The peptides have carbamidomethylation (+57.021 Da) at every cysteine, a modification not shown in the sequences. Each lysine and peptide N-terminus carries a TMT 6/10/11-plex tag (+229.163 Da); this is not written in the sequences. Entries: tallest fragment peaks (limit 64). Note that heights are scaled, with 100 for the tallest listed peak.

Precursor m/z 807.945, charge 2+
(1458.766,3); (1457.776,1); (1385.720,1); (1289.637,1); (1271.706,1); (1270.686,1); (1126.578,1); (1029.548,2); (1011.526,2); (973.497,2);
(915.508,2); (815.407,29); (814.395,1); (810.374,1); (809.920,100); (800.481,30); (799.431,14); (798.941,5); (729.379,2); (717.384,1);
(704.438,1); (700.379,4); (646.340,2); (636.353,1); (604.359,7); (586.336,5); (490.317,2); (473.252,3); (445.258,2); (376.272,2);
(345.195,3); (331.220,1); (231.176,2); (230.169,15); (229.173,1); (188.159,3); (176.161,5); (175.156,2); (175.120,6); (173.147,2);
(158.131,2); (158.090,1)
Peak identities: 376.27 y1 +K; 490.32 y2 +N; 604.36 y3 +N; 800.48 y5 +PV; 915.51 y6 +D; 1029.55 y7 +N; 1270.69 y9 +QL; 345.20 b1 +D; 473.25 b2 +Q; 586.34 b3 +L; 700.38 b4 +N; 815.41 b5 +D; 1011.53 b7 +PV; 445.26 a2; 798.94 prec-H2O 2+; 799.43 prec-NH3 2+; 230.17 cleaved tag
Peptide matches:
1. DQLNDPVNNK (confidence 99%)
PTMs: only the fixed ones
Elemental formula: C63[13C]8H117N17[15N]2O23
Calculated monoisotopic mass: 1613.8779 Da
Matched intensity: 47%
Bond coverage: 8 of 9

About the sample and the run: The study profiles the proteins of extracellular vesicles isolated from the culture medium of the microalga Haematococcus pluvialis at three growth stages (green vegetative motile, green nonmotile, red nonmotile cyst), grown under high light and sodium acetate stress. Two biological replicates per stage were TMT-labelled, pooled, and fractionated by HPLC before LC-MS/MS. Sample conditions: organism: Haematococcus pluvialis; material: extracellular vesicles from culture medium; treatment: high light (350 µmol/m2/s) and sodium acetate (45 mM) stress; extract: exosome protein extraction kit, tryptic peptides; method: TMT labelling, HPLC fractionation, LC-MS/MS. Proteins were subjected to digestion with trypsin.